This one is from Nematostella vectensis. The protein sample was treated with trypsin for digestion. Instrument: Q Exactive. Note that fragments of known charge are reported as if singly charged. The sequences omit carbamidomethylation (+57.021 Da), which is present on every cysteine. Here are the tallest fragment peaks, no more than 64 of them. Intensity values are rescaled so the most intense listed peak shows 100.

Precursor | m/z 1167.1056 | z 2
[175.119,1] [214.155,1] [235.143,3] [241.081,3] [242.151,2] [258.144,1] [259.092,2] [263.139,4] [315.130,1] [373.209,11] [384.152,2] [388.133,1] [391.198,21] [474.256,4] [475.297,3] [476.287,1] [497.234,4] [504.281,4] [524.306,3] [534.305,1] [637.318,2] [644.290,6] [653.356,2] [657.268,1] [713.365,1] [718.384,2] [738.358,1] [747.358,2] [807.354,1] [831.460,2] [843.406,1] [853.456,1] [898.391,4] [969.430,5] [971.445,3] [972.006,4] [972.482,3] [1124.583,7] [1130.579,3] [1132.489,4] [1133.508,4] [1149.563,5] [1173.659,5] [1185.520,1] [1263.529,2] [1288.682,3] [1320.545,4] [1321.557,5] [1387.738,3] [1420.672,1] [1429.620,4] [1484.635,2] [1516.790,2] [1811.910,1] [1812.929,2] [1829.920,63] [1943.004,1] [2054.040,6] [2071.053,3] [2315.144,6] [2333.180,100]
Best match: YVQLPSEEVDTQLLQDATRK [secure, 99%]
Modifications: none
Formula: C101H165N27O36
Theoretical neutral mass: 2332.1911 Da
Mass error: +2.4 ppm
Source protein: U6 snRNA-associated Sm-like protein LSm2 (NEMVEDRAFT_v1g172574, A7SNR1)
Residues: 69-88
Peaks accounted for: 235.14 a(2)+; 263.14 b(2)+; 315.13 int QDA; 391.20 b(3)+; 475.30 y(4)+; 476.29 a(4)+; 504.28 b(4)+; 657.27 int PSEEVD; 718.38 y(6)+; 831.46 y(7)+; 972.01 y(17)++; 1173.66 y(10)+; 1288.68 y(11)+; 1387.74 y(12)+; 1516.79 y(13)+; 1811.91 y(16)-H2O+; 1829.92 y(16)+; 1943.00 y(17)+; 2054.04 y(18)-NH3+; 2071.05 y(18)+; 2333.18 p+